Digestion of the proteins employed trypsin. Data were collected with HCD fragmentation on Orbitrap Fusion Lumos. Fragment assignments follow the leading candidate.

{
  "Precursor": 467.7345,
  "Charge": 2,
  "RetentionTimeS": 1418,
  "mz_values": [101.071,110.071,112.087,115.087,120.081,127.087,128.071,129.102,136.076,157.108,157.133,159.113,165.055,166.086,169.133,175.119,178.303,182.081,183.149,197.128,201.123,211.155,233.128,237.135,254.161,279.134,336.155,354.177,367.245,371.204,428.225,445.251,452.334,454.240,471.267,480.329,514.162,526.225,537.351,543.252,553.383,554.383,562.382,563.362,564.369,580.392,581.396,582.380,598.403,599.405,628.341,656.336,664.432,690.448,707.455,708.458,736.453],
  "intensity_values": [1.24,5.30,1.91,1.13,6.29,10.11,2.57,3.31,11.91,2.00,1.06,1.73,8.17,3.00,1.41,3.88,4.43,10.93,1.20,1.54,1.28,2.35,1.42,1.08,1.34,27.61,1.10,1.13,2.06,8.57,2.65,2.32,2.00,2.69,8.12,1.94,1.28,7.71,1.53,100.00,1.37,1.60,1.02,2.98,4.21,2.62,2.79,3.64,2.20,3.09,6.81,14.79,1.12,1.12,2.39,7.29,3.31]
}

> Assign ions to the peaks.
y1 +Y at 182.081; y2 +P at 279.134; b3 +RVD at 371.204; b4 +G at 428.225; b5 +D at 543.252; b6 +L at 656.336; b3-NH3 at 354.177; b5-NH3 at 526.225; a6 at 628.341; imm R-NH3 at 112.087; imm Y at 136.076

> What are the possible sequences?
RVDGDLPY
Conf.: 99%

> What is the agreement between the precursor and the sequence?
The mass error is -1.2 ppm, as the calculated m/z is 467.7351.

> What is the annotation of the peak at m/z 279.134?
The m/z 279.134 peak is y2, meaning the last 2 residues (PY), charge 1+.

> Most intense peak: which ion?
That peak, m/z 543.252, is b5: the first 5 residues (RVDGD), charge 1+.